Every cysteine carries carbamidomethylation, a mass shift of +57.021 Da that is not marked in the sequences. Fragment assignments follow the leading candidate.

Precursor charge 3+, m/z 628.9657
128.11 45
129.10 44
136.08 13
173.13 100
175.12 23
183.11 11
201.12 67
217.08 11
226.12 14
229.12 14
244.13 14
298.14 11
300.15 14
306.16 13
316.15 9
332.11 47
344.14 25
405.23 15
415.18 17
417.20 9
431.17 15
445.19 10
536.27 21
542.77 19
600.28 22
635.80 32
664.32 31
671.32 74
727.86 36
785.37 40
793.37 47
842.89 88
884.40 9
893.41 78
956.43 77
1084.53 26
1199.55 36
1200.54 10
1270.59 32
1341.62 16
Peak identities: y1 +R at 175.12; y2 +M at 306.16; y3 +V at 405.23; y4 +M at 536.27; y5 +Q at 664.32; y6 +E at 793.37; y7 +Y at 956.43; y8 +K at 1084.53; y8++ at 542.77; y9 +D at 1199.55; y9++ at 600.28; y10 +A at 1270.59; y10++ at 635.80; y11 +A at 1341.62; y11++ at 671.32; y12++ +L at 727.86; y13++ +D at 785.37; y14++ +D at 842.89; y15++ +T at 893.41; b2 +VT at 201.12; b3 +D at 316.15; b4 +D at 431.17; y15-H2O++ at 884.40; b2-H2O at 183.11; b3-H2O at 298.14; a2 at 173.13; int TD at 217.08; int DL at 229.12; int DK at 244.13; int DLA at 300.15; int TDD at 332.11; int DDL at 344.14; int DDLA at 415.18; int TDDL at 445.19; imm. Y at 136.08
Peptide call: VTDDLAADKYEQMVMR
How sure: 0.99
Elemental formula: C79H129N21O28S2 | Theoretical neutral mass: 1883.8757 Da | Precursor mass error: -0.2 ppm | Backbone bonds with an ion: 15 of 15 | Order not fixed by the main ion series: none

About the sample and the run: Organism(s): Marchantia polymorpha. Sample details: run type: fraction series; material: thallus with rhizoids; pooled conditions: Tak-1, Tak-2, Mpfer-1, Mpmri-1; extract: strong cation exchange fractionation; fraction: SCX fraction 7. The digest was prepared with trypsin. For these measurements the instrument was Q Exactive Plus and fragmentation was done by HCD.